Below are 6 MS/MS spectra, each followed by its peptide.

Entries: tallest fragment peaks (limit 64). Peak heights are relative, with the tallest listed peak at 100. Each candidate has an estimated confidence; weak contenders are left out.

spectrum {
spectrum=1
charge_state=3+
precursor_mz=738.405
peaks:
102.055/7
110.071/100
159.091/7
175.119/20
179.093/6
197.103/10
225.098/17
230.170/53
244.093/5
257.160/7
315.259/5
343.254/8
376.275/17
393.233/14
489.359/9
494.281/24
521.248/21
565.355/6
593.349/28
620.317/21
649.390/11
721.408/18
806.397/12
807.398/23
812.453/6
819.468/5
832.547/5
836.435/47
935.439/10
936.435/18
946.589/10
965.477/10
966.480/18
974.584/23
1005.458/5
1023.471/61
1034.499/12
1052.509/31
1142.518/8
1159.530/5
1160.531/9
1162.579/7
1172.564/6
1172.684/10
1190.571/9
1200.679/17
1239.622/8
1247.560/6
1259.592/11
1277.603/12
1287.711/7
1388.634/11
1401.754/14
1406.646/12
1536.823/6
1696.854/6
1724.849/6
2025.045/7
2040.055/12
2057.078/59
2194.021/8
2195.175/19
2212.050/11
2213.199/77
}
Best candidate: [TMT6plex]-IC[Carbamidomethyl]K[TMT6plex]NPESNYC[Carbamidomethyl]LK[TMT6plex] [very likely]
Formula: C88[13C]12H164N21[15N]3O27S2
Order not shown by the fragments: C2-N4, P5-E6
Explained peaks:
- 2213.199: precursor
- 230.170: whole tag
- 974.584: b4
- 620.317: y8^2
- 1200.679: b6
- 376.275: y1
- 1401.754: b8
- 649.390: y3
- 1172.684: a6
- 946.589: a4
- 489.359: y2
- 1239.622: y8
- 343.254: b1
- 102.055: imm E
- 1287.711: b7
- 812.453: y4
- 1724.849: b10
- 1696.854: a10
- 315.259: a1
- 832.547: a3

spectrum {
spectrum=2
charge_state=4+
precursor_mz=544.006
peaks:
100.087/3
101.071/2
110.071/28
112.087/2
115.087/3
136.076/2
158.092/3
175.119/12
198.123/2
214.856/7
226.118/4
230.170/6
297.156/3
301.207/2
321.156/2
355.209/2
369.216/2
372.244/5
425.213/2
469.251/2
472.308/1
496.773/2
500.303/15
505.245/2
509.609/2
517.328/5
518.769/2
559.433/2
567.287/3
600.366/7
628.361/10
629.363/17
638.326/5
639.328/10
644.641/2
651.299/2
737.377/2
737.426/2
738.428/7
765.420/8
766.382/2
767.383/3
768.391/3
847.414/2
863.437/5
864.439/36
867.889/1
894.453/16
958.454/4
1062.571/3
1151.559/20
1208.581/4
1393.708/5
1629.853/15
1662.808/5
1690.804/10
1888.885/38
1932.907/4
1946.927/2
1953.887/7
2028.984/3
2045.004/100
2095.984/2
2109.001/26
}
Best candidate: [TMT6plex]-K[TMT6plex]C[Carbamidomethyl]C[Carbamidomethyl]EDGM[Oxidation]RENPM[Oxidation]R [very likely]
Formula: C79[13C]8H147N25[15N]2O29S4
Order not shown by the fragments: K1-E4, M7-M12
Explained peaks:
- 1151.559: b5
- 175.119: y1
- 1690.804: b10-CH4SO
- 230.170: whole tag
- 958.454: y8-CH4SO
- 1208.581: b6
- 158.092: y1-NH3
- 567.287: b5-H2O^2
- 112.087: imm R-NH3
- 469.251: y4-CH4SO
- 518.769: b4^2
- 559.433: a1
- 355.209: y3-CH4SO

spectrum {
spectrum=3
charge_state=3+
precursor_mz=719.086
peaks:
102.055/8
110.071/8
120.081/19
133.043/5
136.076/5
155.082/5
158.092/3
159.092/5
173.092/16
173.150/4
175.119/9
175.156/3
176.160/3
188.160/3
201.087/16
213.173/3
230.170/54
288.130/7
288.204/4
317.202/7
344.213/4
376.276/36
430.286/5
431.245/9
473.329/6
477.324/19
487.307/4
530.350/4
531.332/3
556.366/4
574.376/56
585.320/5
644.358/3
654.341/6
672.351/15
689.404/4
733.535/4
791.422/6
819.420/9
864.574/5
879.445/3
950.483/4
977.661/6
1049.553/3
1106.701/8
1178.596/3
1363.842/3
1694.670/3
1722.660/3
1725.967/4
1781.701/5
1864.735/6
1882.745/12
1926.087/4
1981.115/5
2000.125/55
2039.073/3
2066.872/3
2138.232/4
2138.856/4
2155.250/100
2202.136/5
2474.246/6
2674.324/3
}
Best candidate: [TMT6plex]-SLTC[Carbamidomethyl]TSAVEIMK[TMT6plex]K[TMT6plex] [very likely]
Formula: C85[13C]12H170N19[15N]3O27S2
Order not shown by the fragments: C4-T5
Explained peaks:
- 2155.250: precursor
- 230.170: whole tag
- 376.276: y1
- 1106.701: y5
- 102.055: imm E
- 317.202: b1
- 977.661: y4
- 133.043: imm C(cam)
- 864.574: y3
- 430.286: b2
- 950.483: b7
- 1725.967: y11
- 733.535: y2
- 1178.596: b9
- 879.445: b6
- 531.332: b3
- 1049.553: b8
- 1363.842: y8

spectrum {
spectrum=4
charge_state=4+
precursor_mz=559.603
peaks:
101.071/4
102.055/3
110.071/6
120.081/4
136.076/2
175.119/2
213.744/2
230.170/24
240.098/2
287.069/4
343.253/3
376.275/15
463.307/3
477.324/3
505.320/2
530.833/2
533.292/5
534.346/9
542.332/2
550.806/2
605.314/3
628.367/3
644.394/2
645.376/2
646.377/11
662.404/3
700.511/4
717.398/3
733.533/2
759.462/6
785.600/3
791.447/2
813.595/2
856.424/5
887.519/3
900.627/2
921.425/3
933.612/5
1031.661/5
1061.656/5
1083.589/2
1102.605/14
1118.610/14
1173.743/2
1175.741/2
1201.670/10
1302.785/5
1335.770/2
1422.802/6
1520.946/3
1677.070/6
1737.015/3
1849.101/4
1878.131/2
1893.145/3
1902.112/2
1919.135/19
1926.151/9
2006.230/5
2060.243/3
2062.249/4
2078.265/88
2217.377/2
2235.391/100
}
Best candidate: [TMT6plex]-LK[TMT6plex]ISC[Carbamidomethyl]LEAEK[TMT6plex]K[TMT6plex] [very likely]
Formula: C89[13C]16H183N19[15N]4O26S
Order not shown by the fragments: A8-E9
Explained peaks:
- 2235.391: precursor
- 230.170: whole tag
- 376.275: y1
- 1422.802: y8
- 1302.785: b7
- 933.612: y4
- 700.511: b2
- 102.055: imm E
- 1893.145: y10
- 785.600: a3
- 343.253: b1
- 1175.741: y6
- 1335.770: y7
- 733.533: y2
- 813.595: b3
- 1173.743: b6
- 900.627: b4
- 530.833: b5^2

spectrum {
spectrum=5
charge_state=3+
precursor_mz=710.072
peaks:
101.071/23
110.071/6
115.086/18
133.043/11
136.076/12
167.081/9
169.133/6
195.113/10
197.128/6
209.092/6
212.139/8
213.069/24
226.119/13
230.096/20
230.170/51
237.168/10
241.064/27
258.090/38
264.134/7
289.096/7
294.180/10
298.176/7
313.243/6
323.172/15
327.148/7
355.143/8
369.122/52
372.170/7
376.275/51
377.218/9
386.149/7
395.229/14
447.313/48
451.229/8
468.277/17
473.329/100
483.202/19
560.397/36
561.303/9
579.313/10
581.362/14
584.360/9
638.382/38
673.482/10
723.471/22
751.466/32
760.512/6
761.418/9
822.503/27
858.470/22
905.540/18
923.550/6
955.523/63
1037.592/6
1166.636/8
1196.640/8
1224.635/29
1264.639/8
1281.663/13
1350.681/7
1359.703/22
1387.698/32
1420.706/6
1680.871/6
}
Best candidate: [TMT6plex]-THLGLATNEDSSLLAK[TMT6plex] [near certain]
Formula: C87[13C]8H160N22[15N]2O30
Order not shown by the fragments: T1-H2
Explained peaks:
- 230.170: whole tag
- 376.275: y1
- 447.313: y2
- 638.382: b4
- 560.397: y3
- 751.466: b5
- 822.503: b6
- 723.471: a5
- 905.540: b7-H2O
- 468.277: b2
- 581.362: b3
- 1281.663: b10
- 673.482: y4
- 1166.636: b9
- 1264.639: b10-NH3
- 1350.681: b11-H2O
- 1037.592: b8
- 923.550: b7
- 110.071: imm H
- 760.512: y5

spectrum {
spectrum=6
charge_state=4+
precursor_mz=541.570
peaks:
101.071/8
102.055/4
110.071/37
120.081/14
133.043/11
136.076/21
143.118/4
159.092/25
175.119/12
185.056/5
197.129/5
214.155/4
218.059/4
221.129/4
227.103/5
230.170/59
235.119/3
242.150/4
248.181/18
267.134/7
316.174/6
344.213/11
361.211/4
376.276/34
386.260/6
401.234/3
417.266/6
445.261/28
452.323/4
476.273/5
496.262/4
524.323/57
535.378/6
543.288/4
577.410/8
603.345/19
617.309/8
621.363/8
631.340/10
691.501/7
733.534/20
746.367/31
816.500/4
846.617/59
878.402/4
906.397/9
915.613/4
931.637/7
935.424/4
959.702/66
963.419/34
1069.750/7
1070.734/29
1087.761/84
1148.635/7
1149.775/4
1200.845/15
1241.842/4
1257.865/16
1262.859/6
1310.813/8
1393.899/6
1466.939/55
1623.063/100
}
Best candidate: [TMT6plex]-NTWDC[Carbamidomethyl]GLQILK[TMT6plex]K[TMT6plex] [near certain]
Formula: C89[13C]12H166N21[15N]3O25S
Order not shown by the fragments: none
Explained peaks:
- 1087.761: y5
- 959.702: y4
- 846.617: y3
- 230.170: whole tag
- 963.419: b6
- 376.276: y1
- 746.367: b4
- 1070.734: y5-NH3
- 445.261: b2
- 159.092: imm W
- 733.534: y2
- 603.345: a3
- 1257.865: y7
- 1200.845: y6
- 344.213: b1
- 133.043: imm C(cam)
- 631.340: b3
- 906.397: b5
- 101.071: imm Q
- 417.266: a2
- 214.155: internal-LQ-CO
- 935.424: a6
- 218.059: internal-C[Carbamidomethyl]G
- 878.402: a5
- 242.150: internal-LQ

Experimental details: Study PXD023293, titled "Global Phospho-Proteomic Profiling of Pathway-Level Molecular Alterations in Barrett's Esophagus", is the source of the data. The sample comes from Homo sapiens. Proteolysis was carried out with trypsin. What were the spectra measured on? Q Exactive HF-X. The software merged each recognised isotope cluster into one peak at charge 1.